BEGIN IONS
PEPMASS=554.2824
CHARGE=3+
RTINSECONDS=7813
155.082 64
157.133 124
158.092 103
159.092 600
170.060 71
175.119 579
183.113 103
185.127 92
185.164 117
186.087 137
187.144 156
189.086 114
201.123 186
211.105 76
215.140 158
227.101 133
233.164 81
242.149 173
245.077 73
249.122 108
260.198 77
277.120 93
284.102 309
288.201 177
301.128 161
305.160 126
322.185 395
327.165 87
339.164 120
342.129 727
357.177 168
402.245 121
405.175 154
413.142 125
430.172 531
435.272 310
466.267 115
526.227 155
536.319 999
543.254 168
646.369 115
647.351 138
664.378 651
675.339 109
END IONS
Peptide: WNELPEDLQTLFR
Estimated confidence: 99%
Modified residues: none; Molecular formula: C76H113N19O23; Monoisotopic mass: 1659.8257 Da; Precursor error: -0.2 ppm; Bond coverage: 8 of 12; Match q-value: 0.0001; Neutral mass: 1659.825 Da; Order not shown by the fragments: W1-N2, P5-L8
Labelled peaks:
y1-NH3: 158.092
immonium W: 159.092
y1: 175.119
int TL-CO: 187.144
int TL: 215.140
int PE: 227.101
int LQ: 242.149
int ED: 245.077
b2-NH3: 284.102
b2: 301.128
y2-NH3: 305.160
y2: 322.185
int NEL-H2O: 339.164
int PED: 342.129
int NEL: 357.177
b3-NH3: 413.142
b3: 430.172
y3: 435.272
b4-NH3: 526.227
y4: 536.319
b4: 543.254
y5-H2O: 646.369
y5-NH3: 647.351
y5: 664.378

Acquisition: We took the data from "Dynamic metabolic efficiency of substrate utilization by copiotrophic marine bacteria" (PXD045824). Species in the dataset: Alteromonas macleodii and Ruegeria pomeroyi DSS-3. Sample details: strain: DSS-3; material: cells; medium: acetate. The digestion used trypsin. Spectra from Orbitrap Fusion.